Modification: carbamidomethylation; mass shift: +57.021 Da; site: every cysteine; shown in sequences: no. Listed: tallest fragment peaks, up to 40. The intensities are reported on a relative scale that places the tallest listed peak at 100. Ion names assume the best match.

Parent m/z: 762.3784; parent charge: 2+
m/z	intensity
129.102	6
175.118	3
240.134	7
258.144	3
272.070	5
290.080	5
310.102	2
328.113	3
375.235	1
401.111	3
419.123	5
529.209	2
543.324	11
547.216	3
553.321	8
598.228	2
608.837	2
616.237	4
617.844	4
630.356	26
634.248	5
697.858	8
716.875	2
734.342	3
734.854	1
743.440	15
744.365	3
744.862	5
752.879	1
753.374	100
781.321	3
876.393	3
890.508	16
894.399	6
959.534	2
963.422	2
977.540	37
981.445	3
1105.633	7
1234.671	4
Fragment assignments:
mz,ion
175.118,y1
375.235,y3
543.324,y5
630.356,y6
743.440,y7
890.508,y8
977.540,y9
1105.633,y10
553.321,y10++
1234.671,y11
617.844,y11++
697.858,y12++
290.080,b2
419.123,b3
547.216,b4
634.248,b5
781.321,b6
894.399,b7
959.534,y9-H2O
608.837,y11-H2O++
272.070,b2-H2O
401.111,b3-H2O
529.209,b4-H2O
616.237,b5-H2O
876.393,b7-H2O
963.422,b8-H2O
753.374,precursor-H2O++
240.134,internal EK-H2O
258.144,internal EK
Candidate sequences:
* ECEKSFISPASIR (very high, 99%)
PTMs: only the fixed ones
Monoisotopic mass: 1522.7450 Da
Precursor mass error: -1.8 ppm
Share of listed intensity explained: 91%
Measured neutral mass: 1522.742 Da
Order taken from the database: P9-A10, S11-I12

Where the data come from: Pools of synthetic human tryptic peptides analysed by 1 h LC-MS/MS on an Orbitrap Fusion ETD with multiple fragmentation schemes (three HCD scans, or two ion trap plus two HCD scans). Recorded for this sample: run type: standard. Fragmentation by HCD. The peptides are synthetic standards.